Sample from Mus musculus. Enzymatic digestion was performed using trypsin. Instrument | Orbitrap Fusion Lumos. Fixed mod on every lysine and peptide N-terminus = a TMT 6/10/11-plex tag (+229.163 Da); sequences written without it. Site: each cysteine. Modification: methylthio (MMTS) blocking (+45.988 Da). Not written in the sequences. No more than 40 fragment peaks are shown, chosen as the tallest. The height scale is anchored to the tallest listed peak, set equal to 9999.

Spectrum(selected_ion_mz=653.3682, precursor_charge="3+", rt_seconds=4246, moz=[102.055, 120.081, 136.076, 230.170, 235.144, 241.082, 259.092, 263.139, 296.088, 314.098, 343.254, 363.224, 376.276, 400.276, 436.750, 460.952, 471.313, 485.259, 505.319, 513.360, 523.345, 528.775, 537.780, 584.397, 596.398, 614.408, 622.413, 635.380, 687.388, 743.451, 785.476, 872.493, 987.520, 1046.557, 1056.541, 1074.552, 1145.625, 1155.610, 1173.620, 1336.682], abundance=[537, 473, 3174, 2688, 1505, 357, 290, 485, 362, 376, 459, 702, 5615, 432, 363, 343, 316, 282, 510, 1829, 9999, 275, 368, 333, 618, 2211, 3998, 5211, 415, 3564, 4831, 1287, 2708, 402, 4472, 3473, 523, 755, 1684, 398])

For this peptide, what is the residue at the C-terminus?
Lysine (K)

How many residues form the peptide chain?
13 residues.

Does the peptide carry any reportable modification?
Nope.

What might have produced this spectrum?
LGLTEEDSVYVFK
Probability correct: 99%

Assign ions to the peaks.
523.35 [y2] | 376.28 [y1] | 785.48 [y4] | 1056.54 [b8-18] | 622.41 [y3] | 743.45 [b5] | 1074.55 [b8] | 136.08 [Imm-Y] | 987.52 [b7] | 230.17 [tag ion] | 614.41 [b4] | 513.36 [b3] | 1173.62 [b9] | 235.14 [internal-VY-28] | 872.49 [b6] | 1155.61 [b9-18] | 596.40 [b4-18] | 102.06 [Imm-E] | 1145.63 [a9] | 263.14 [internal-VY] | 120.08 [Imm-F] | 343.25 [b1] | 400.28 [b2] | 1046.56 [a8] | 1336.68 [b10] | 241.08 [internal-EE-18] | 259.09 [internal-EE]

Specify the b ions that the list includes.
b1, b2, b3, b4, b5, b6, b7, b8, b9 and b10.

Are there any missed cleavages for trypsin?
There are none.